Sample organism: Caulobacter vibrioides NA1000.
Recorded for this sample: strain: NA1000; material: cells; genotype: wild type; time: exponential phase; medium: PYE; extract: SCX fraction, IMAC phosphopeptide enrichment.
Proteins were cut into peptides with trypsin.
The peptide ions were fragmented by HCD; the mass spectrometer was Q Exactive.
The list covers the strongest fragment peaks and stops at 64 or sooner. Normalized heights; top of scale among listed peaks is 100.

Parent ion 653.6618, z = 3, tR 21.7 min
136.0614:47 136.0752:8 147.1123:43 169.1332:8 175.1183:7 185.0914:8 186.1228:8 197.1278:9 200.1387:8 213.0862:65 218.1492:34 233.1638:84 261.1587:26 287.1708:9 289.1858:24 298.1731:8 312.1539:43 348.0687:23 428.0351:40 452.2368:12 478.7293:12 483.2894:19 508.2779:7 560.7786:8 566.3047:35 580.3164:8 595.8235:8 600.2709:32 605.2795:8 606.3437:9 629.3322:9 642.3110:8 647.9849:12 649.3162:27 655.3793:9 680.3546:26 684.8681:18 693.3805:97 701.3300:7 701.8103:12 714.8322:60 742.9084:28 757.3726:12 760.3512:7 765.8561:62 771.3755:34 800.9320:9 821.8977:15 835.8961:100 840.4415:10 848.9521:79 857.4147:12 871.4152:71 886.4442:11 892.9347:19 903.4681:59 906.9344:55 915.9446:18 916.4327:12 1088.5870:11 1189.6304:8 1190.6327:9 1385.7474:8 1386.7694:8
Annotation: 147.11 is y1 | 200.14 is y2-H2O | 218.15 is y2 | 289.19 is y3 | 478.73 is b8^2 | 580.32 is y11^2 | 600.27 is b5 | 605.28 is b11-NH3^2 | 647.98 is precursor-NH3^3 | 649.32 is b12^2 | 680.35 is y13^2 | 714.83 is b13^2 | 771.38 is b14^2 | 835.90 is b15^2 | 871.42 is b16^2 | 906.93 is b17^2
Proposed sequence: AQREDAERQAAAMLEAAK (99%)
Modified residues: none
Chemical formula: C79H135N27O29S
Theoretical neutral mass: 1957.9640 Da
Matched intensity: 35%
Bonds covered: 9 of 17
Protein: ATP synthase subunit b (atpF, Q9AB66)
Species: Caulobacter vibrioides
Order taken from the database: A1-D5, A6-E7, Q9-A12
Apparently also in the isolation window: IFPDVPVTGKPAEVRM[Oxidation]GK, charge 3, m/z 653.02; its peaks: 261.16 is b2 | 903.47 is y8 | 1088.59 is y10 | 1189.63 is y11 | 1385.75 is y13